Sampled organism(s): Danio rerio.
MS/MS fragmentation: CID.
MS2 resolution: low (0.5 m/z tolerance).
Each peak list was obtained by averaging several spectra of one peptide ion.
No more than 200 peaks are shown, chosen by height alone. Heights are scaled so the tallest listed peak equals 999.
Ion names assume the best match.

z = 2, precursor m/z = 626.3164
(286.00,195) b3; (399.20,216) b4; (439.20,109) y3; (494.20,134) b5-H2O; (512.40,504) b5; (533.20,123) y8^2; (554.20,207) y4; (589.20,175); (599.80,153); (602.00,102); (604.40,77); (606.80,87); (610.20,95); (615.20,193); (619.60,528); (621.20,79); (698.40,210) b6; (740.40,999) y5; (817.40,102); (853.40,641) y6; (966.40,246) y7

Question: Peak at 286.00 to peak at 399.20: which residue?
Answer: The observed gap, 113.20, agrees with the residue mass of leucine or isoleucine (L/I), 113.08.

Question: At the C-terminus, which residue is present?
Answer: Lysine, K.

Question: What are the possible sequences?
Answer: ADVIIWDYEK (confidence 99%)

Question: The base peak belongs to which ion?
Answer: Identity of m/z 740.40: y5 - the last 5 residues (WDYEK), charge 1+.

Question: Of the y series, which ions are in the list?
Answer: y3, y4, y5, y6, y7 and y8.

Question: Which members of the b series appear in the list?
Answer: b3, b4, b5 and b6.

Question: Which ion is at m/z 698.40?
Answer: m/z 698.40 is assigned as b6, that is, the first 6 residues (ADVIIW), charge 1+.